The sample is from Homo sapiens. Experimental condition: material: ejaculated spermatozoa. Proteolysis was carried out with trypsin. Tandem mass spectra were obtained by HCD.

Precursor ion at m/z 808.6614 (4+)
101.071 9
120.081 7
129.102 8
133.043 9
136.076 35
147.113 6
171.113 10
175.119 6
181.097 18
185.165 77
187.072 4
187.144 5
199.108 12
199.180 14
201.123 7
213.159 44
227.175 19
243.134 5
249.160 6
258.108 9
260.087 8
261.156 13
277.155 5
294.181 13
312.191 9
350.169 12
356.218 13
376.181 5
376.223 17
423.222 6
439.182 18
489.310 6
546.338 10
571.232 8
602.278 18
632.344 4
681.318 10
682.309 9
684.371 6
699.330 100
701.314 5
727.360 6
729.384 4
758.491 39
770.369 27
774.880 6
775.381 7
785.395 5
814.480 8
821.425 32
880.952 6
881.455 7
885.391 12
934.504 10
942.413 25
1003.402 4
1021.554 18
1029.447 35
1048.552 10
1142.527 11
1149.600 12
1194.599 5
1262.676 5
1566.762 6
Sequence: LVYLLRPPVESYC[Carbamidomethyl]STPTLLSGDAPPEDNK
P(correct): 99%
PTMs: carbamidomethylation on C13 | Elemental formula: C144H227N35O47S | Monoisotopic mass: 3230.6169 Da | Precursor error: -0.1 ppm | Intensity explained: 77% | Backbone bonds with an ion: 15 of 28 | Source protein: Golgi-associated RAB2 interactor protein 3 (GARIN3, Q8TC56) | Position in protein: 171-199 | Order not shown by the fragments: L1-V2, L5-R6, P7-T15, P16-L18, P25-E26
Peak annotations: 129.102 = y_1-H2O, 133.043 = C(cam) immonium, 136.076 = Y immonium, 147.113 = y_1, 171.113 = int. TP-CO, 181.097 = int. TP-H2O, 185.165 = a_2, 187.072 = int. DA, 199.108 = int. TP, 199.180 = int. LL-CO, 201.123 = int. LS, 213.159 = b_2, 227.175 = int. LL, 249.160 = int. YL-CO, 260.087 = int. SGD, 261.156 = y_2, 277.155 = int. YL, 294.181 = int. PPV, 312.191 = int. PTL, 350.169 = y_6++, 376.181 = y_3, 376.223 = b_3, 423.222 = int. PPVE, 439.182 = int. PPED, 489.310 = b_4, 546.338 = int. YLLR, 602.278 = y_5, 681.318 = y_6-H2O, 682.309 = y_6-NH3, 699.330 = y_6, 727.360 = y_14++, 758.491 = b_6, 770.369 = y_7, 880.952 = b_15-H2O++, 881.455 = b_15-NH3++, 885.391 = y_8, 942.413 = y_9, 1029.447 = y_10, 1142.527 = y_11